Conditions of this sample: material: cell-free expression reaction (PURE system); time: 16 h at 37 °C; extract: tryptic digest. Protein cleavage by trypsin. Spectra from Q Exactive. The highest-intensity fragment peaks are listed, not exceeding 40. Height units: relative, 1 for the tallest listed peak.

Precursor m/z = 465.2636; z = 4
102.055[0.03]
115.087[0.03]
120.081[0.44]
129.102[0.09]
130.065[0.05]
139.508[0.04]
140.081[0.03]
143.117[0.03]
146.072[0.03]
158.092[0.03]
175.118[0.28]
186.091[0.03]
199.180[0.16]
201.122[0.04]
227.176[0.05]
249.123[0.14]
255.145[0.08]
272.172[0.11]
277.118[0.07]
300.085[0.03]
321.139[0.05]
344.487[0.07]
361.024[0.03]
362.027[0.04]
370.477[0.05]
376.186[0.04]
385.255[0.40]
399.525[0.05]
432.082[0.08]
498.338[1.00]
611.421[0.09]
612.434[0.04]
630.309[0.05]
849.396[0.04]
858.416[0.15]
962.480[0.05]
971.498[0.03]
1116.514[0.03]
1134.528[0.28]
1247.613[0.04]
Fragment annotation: 498.34 y4, 120.08 Imm-F, 385.26 y3, 175.12 y1, 1134.53 b10, 199.18 internal II-CO, 249.12 a2, 272.17 y2, 611.42 y5, 255.15 y2-NH3, 277.12 b2, 962.48 b8, 227.18 internal II, 1247.61 b11, 376.19 b3, 849.40 b7, 1116.51 b10-H2O, 102.06 Imm-E, 158.09 y1-NH3
ID: FEVEKDTIGDIIILPR (0.99)
Modifications: none
Formula: C85H140N20O26
Precursor mass error: +0.3 ppm
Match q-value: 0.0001
Observed mass: 1857.025 Da